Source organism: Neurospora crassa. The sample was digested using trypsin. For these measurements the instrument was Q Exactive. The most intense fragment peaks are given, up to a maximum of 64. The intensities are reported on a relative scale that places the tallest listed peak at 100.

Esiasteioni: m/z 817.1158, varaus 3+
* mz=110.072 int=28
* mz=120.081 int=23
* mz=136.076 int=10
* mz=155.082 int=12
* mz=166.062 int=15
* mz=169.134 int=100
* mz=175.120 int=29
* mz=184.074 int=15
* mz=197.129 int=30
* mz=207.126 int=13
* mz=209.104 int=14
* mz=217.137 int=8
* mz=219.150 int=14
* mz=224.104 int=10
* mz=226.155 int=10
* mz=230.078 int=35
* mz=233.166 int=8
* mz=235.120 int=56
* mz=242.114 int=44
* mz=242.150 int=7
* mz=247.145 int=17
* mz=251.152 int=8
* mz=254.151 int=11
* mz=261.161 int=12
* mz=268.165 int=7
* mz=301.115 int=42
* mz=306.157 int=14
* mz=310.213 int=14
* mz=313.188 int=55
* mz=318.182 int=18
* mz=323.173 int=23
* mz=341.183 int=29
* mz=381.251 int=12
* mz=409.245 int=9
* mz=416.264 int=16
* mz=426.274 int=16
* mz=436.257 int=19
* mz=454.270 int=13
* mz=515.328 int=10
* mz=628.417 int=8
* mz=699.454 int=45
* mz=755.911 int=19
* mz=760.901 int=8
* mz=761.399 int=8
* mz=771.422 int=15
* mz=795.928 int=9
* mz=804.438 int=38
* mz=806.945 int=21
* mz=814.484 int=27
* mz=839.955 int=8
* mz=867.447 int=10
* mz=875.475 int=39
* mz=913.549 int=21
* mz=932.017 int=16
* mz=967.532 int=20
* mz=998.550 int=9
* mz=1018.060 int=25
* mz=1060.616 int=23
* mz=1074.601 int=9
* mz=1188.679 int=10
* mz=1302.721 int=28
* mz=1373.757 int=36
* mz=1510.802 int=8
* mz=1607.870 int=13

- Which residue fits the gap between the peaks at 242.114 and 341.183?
  The spacing of 99.069 matches valine (V), whose residue mass is 99.068.

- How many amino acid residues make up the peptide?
  The peptide is 23 residues long.

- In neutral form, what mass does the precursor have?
  The neutral mass is 2448.326 Da, from (m/z − 1.00728) × 3.

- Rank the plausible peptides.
  SGPVLFVAAPHANQFVDALVLQR (almost certain)

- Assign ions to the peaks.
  {"immonium H": 110.072, "immonium F": 120.081, "int GP": 155.082, "int PV-CO": 169.134, "y1+": 175.120, "int PV": 197.129, "int PH-CO": 207.126, "int HA": 209.104, "int FV-CO": 219.150, "b3-H2O+": 224.104, "int LF-CO": 233.166, "int PH": 235.120, "b3+": 242.114, "int LQ": 242.150, "int FV": 247.145, "int GPV": 254.151, "int LF": 261.161, "int APH": 306.157, "int PVL": 310.213, "a4+": 313.188, "int FVA": 318.182, "b4-H2O+": 323.173, "b4+": 341.183, "y3+": 416.264, "a5+": 426.274, "b5-H2O+": 436.257, "b5+": 454.270, "y4+": 515.328, "y5+": 628.417, "y6+": 699.454, "y13++": 755.911, "y14-NH3++": 795.928, "y14++": 804.438, "y7+": 814.484, "y15++": 839.955, "b17-NH3++": 867.447, "y16++": 875.475, "y8+": 913.549, "y18++": 998.550, "y9+": 1060.616, "y10+": 1188.679, "y11+": 1302.721, "y12+": 1373.757, "y13+": 1510.802, "y14+": 1607.870}

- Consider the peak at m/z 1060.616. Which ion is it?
  m/z 1060.616 is labelled y9+, which refers to the last 9 residues (FVDALVLQR), charge 1+.